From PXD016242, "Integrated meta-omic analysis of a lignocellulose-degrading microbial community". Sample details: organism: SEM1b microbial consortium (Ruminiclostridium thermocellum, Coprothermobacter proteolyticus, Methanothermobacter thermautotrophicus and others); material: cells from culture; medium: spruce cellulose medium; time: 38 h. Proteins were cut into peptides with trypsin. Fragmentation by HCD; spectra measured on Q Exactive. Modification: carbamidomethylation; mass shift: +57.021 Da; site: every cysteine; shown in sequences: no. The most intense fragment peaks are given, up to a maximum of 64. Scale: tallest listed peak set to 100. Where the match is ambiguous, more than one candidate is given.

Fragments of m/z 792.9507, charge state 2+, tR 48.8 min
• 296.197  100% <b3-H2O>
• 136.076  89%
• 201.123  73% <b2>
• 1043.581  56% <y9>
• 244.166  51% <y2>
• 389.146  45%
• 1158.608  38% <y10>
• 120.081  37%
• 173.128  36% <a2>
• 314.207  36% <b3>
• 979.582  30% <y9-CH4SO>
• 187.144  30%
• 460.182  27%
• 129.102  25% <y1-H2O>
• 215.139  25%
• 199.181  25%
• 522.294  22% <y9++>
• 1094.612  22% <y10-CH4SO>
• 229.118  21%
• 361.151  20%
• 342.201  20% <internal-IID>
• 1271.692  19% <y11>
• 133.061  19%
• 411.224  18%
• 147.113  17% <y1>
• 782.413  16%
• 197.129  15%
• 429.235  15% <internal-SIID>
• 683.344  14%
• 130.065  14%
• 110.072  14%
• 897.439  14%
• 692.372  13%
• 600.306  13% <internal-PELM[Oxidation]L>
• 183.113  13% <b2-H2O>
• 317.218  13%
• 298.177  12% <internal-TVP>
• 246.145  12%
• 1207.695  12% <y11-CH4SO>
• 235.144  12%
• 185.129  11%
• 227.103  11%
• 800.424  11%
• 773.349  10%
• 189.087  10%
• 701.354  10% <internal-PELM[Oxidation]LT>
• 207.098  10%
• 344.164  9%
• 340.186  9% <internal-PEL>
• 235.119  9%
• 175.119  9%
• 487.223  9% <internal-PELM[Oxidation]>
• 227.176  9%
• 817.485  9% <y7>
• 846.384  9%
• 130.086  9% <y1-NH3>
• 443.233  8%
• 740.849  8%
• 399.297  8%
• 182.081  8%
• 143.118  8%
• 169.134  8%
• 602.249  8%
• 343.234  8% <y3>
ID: ISIIDPELM[Oxidation]LTVPK [firm]
Modified residues: oxidation on M9; Monoisotopic mass: 1583.8844 Da; Precursor error: +1.5 ppm; Share of listed intensity explained: 50%; Bonds covered: 8 of 13; Protein: Alcohol dehydrogenase (TEPIRE1_0393, F4LU30); Location: 170-183; Protein's organism: Tepidanaerobacter acetatoxydans